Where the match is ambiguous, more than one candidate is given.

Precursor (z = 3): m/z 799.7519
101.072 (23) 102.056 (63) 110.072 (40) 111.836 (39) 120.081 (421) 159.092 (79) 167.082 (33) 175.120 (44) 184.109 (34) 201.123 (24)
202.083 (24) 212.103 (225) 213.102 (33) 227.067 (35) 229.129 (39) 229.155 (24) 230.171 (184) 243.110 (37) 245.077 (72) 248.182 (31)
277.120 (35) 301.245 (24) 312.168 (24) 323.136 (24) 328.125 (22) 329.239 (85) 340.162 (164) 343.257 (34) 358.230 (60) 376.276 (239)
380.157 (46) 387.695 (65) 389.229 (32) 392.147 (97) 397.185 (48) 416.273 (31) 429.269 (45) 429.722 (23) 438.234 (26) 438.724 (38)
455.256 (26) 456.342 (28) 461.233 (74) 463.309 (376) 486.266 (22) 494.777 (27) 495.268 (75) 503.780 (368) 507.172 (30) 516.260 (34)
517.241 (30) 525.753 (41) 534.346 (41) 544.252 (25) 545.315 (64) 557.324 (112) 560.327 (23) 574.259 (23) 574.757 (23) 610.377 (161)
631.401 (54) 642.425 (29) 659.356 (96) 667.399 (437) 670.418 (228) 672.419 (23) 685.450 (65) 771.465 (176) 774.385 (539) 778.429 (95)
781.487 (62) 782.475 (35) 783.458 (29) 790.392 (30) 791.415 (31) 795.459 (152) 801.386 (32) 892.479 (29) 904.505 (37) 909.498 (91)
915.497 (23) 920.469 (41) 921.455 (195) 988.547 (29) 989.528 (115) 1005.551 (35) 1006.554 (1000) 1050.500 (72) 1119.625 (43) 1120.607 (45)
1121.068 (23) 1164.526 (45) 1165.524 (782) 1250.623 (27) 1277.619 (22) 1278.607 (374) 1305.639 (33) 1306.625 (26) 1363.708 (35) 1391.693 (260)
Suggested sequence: [TMT6plex]-VSENDFEDLLPNQGFSK[TMT6plex]
Probability: 0.99
Lower-ranked matches: none in contention
Elemental formula: C101[13C]8H167N23[15N]2O35 | Calculated mass: 2396.2266 Da | Error: +3.1 ppm | Matched intensity: 75% | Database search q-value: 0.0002 | Organism: Rattus norvegicus | Neutral mass: 2396.234 Da | Residues the ladder does not order: none
Labelled peaks: 1006.554 y7+, 1165.524 b8+, 774.385 b5+, 667.399 y4+, 120.081 imm F, 463.309 y2+, 1278.607 b9+, 503.780 y7++, 1391.693 b10+, 376.276 y1+, 212.103 internal-PN, 921.455 b6+, 230.171 whole tag, 340.162 internal-PNQ, 610.377 y3+, 795.459 y5+, 989.528 y7-NH3+, 392.147 internal-DFE, 659.356 b4+, 778.429 y5-NH3+, 909.498 y6+, 329.239 b1+, 495.268 y7-NH3++, 1050.500 b7+, 245.077 internal-ED, 545.315 b3+, 102.056 imm E, 397.185 internal-PNQG, 243.110 internal-NQ, 277.120 internal-FE, 227.067 internal-ED-H2O, 184.109 internal-PN-CO, 389.229 y5-H2O++, 416.273 b2+, 507.172 internal-DFED, 988.547 y7-H2O+, 892.479 y6-NH3+, 494.777 y7-H2O++, 455.256 y6++, 544.252 internal-PNQGF, 301.245 a1+, 101.072 imm Q, 560.327 y8++

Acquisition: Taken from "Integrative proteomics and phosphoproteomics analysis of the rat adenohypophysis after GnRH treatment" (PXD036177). Sampled organism(s): Rattus norvegicus. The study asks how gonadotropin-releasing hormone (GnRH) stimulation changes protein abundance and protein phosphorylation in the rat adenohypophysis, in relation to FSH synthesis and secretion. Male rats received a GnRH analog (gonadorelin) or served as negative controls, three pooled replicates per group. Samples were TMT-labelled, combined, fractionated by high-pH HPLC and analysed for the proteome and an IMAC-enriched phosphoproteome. Experimental condition: material: adenohypophysis; multiplexed conditions: negative control and GnRH (gonadorelin) treated. Digestion of the proteins employed trypsin. Measured on Q Exactive HF (HCD).